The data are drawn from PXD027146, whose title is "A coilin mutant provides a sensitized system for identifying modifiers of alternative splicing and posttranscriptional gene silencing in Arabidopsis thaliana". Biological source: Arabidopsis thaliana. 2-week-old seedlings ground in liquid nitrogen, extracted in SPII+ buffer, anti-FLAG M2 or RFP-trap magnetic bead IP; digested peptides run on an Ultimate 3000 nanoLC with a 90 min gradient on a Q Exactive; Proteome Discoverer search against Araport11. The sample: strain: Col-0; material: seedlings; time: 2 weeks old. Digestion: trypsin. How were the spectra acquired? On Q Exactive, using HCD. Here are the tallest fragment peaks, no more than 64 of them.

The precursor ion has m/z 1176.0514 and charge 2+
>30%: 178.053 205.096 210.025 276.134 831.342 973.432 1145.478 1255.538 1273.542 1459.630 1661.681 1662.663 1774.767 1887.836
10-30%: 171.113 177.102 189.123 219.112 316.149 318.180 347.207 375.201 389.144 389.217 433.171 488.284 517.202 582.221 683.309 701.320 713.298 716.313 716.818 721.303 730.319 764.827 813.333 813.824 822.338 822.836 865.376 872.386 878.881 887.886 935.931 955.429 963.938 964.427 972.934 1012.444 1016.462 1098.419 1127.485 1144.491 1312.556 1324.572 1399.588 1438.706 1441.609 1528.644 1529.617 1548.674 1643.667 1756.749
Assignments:
y2-H2O+ 171.113
int(GF-CO) 177.102
y2+ 189.123
int(GF) 205.096
int(FA) 219.112
int(GFA) 276.134
int(SDL) 316.149
int(LGF) 318.180
int(GFAV) 375.201
int(WSD) 389.144
y4-H2O+ 389.217
b4-H2O+ 433.171
int(DQWS) 517.202
b6-H2O+ 683.309
b6+ 701.320
b13-H2O++ 721.303
b13++ 730.319
b14-H2O++ 764.827
b15-H2O++ 822.338
b15-NH3++ 822.836
b15++ 831.342
b8+ 872.386
b16-H2O++ 878.881
b16++ 887.886
b9-H2O+ 955.429
b18-H2O++ 963.938
b18-NH3++ 964.427
b18++ 972.934
b9+ 973.432
b10-H2O+ 1012.444
b11-H2O+ 1127.485
b11+ 1145.478
b12-H2O+ 1255.538
b12+ 1273.542
b13-H2O+ 1441.609
b13+ 1459.630
b14-H2O+ 1528.644
b14-NH3+ 1529.617
b15-H2O+ 1643.667
b15+ 1661.681
b16-H2O+ 1756.749
b16+ 1774.767
b17+ 1887.836
Rank 1: EGYTIHGNTGDQWSDLLGFAVA
Reliability: high, 99%
Close rivals: none found
Modified residues: none
Formula: C105H151N27O35
Intensity explained: 76%
Bonds covered: 11 of 21
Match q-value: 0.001
Cleavage: one end was not made by the enzyme